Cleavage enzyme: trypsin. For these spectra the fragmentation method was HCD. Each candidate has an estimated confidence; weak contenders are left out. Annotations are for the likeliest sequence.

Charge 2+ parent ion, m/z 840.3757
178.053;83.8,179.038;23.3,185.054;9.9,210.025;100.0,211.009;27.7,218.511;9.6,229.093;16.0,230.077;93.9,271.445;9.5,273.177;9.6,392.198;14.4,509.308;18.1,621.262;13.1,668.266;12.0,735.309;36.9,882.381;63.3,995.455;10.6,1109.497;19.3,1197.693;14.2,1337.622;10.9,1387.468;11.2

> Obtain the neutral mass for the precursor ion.
1678.737 Da, the result of (m/z minus 1.00728) times 2.

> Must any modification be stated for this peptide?
No, nothing to report.

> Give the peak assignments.
230.077 is b(2), 882.381 is y(7), 735.309 is y(6), 1109.497 is y(9), 229.093 is int NN, 392.198 is y(3), 621.262 is y(5), 668.266 is b(6)-NH3, 995.455 is y(8)

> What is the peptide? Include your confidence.
#1 DNINNNIFNNDNMK (99%)

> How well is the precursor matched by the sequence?
With a calculated m/z of 840.3757, the error comes to -0.1 ppm.

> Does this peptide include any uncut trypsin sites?
No site was missed.

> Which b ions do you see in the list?
b2.

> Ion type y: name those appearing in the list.
y3, y5, y6, y7, y8 and y9.